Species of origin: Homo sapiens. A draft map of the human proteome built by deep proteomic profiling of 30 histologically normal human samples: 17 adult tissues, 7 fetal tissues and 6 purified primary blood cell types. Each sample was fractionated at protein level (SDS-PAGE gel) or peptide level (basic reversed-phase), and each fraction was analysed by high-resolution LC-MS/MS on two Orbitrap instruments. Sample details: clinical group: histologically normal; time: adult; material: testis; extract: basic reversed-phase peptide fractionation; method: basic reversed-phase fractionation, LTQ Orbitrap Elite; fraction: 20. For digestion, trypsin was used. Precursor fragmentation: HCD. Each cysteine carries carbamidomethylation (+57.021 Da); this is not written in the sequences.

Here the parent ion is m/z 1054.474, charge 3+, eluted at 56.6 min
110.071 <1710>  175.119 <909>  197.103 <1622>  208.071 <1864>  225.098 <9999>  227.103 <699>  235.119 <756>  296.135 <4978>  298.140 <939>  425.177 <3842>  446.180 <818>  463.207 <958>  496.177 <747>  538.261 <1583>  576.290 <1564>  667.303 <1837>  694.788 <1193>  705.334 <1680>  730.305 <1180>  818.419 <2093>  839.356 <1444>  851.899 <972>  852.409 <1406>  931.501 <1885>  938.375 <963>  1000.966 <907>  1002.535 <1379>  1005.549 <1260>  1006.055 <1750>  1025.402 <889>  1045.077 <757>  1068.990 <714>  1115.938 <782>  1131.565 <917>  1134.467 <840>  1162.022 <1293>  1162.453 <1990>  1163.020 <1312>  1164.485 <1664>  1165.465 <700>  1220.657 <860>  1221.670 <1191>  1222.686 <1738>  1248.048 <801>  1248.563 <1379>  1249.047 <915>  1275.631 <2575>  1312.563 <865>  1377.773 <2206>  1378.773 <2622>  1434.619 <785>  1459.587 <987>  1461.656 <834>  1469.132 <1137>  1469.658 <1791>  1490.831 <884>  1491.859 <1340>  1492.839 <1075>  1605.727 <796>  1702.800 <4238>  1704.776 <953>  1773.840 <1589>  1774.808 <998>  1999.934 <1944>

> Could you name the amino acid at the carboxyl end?
R, that is, arginine.

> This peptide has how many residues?
A total of 30 residues.

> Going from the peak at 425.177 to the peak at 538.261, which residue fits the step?
The observed gap, 113.084, agrees with the residue mass of leucine or isoleucine (L/I), 113.084.

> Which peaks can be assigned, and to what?
175.119  y1
463.207  y3
576.290  y4
705.334  y5
818.419  y6
931.501  y7
1002.535  y8
1131.565  y9
1275.631  y11
1605.727  y15
1702.800  y16
851.899  y16++
1773.840  y17
1999.934  y19
1068.990  y20++
1162.022  y22++
1248.048  y24++
1312.563  y25++
225.098  b2
296.135  b3
425.177  b4
538.261  b5
667.303  b6
839.356  b8
1025.402  b10
1162.453  b11
694.788  b13++
1459.587  b14
730.305  b14++
1115.938  b23++
446.180  y3-NH3
197.103  a2
227.103  int PE
235.119  int HP
298.140  int PEA
110.071  imm. H
852.409  y16++ 13C

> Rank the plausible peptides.
1. SHAELEGN(deam)GEHPEAPGSGEGSEALLEICQR: 99%

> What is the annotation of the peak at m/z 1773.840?
m/z 1773.840 corresponds to y17, i.e. the last 17 residues (APGSGEGSEALLEICQR), charge 1+.